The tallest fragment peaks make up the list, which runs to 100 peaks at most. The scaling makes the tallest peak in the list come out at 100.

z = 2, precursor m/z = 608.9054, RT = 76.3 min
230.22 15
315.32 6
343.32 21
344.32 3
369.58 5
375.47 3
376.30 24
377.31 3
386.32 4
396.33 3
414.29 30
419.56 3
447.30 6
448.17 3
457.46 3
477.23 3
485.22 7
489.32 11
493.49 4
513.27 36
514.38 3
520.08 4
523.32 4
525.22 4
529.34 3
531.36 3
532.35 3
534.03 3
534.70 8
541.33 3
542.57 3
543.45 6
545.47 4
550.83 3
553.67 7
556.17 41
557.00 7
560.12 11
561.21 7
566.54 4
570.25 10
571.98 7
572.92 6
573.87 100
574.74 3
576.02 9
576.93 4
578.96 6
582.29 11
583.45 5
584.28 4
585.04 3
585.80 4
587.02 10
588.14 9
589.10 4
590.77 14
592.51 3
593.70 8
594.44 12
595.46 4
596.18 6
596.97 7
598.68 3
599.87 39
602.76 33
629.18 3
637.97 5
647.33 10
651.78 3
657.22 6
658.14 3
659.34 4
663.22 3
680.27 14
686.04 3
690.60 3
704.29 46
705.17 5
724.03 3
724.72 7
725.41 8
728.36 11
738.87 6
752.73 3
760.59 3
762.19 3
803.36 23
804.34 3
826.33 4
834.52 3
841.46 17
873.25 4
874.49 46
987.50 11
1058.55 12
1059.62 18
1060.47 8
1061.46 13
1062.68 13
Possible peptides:
#1 [TMT6plex]-LAVGSALK[TMT6plex], probability 99%
Monoisotopic mass: 1215.7957 Da
Matched intensity: 38%
Backbone bonds with an ion: 7 of 7
Protein: Protocadherin Fat 4 (Fat4, Q2PZL6)
Protein positions: 3823-3830
Taxon: Mus musculus
Stretches of unproven order: none
Identified fragments:
ion	m/z
y5	704.29
y7	874.49
p-H2O²⁺	599.87
b3	513.27
b2	414.29
y1	376.30
y6	803.36
b1	343.32
b7	841.46
y2	489.32
y3	560.12
b6	728.36
y4	647.33
b4	570.25
a3	485.22
b5	657.22
y5 isotope	705.17
a2	386.32
b2-H2O	396.33
y6 isotope	804.34
b3 isotope	514.38
y1 isotope	377.31
b5 isotope	658.14

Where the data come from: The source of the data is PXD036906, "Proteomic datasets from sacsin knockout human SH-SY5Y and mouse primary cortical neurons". The sample under study is from Mus musculus. The protease used was trypsin. Fragmentation | CID. Fragments were measured at unit resolution, so match them within 0.5 m/z.